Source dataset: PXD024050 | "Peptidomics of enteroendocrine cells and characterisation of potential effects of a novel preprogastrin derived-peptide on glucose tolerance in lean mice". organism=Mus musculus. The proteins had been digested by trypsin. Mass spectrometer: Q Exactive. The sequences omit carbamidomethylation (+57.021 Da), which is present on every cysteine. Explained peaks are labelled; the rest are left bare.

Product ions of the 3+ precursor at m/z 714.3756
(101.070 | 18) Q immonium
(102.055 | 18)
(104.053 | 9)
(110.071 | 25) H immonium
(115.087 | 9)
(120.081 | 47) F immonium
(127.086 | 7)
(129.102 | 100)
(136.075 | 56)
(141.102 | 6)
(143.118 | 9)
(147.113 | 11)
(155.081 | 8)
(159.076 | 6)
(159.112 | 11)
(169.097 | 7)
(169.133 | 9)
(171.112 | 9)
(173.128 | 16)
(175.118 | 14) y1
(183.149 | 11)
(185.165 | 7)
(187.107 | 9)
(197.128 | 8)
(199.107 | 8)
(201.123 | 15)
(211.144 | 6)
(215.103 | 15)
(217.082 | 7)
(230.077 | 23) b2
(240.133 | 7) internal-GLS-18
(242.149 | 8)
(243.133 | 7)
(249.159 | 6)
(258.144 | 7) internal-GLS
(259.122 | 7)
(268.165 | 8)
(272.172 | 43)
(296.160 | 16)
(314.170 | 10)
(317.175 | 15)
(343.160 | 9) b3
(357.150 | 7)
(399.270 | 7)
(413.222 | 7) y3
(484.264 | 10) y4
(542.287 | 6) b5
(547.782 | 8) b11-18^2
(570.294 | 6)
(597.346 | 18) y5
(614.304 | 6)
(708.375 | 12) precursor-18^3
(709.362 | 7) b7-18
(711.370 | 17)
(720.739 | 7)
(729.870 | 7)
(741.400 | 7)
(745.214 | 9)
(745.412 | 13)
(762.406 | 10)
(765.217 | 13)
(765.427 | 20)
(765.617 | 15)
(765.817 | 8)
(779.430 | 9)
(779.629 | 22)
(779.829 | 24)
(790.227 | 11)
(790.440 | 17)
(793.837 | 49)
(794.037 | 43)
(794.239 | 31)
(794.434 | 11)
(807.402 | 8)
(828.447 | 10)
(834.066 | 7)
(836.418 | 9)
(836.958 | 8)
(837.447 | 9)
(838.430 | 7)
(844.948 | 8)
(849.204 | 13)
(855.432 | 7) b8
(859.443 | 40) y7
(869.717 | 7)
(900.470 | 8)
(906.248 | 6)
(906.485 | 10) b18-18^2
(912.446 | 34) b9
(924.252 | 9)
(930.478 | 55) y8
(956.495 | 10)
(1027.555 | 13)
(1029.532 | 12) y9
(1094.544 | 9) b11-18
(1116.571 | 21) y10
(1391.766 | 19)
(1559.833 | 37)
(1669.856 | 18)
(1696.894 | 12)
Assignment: DNIKAGQQGLSVAFDLATHR
Est. probability: 0.99
Mods: none
Calculated mass: 2140.1025 Da
Explained intensity: 27%
Bonds covered: 13 of 19
Organism: Mus musculus
Precursor neutral mass: 2140.105 Da
Order taken from the database: D1-N2, K4-A5, G6-Q8, F14-D15, T18-H19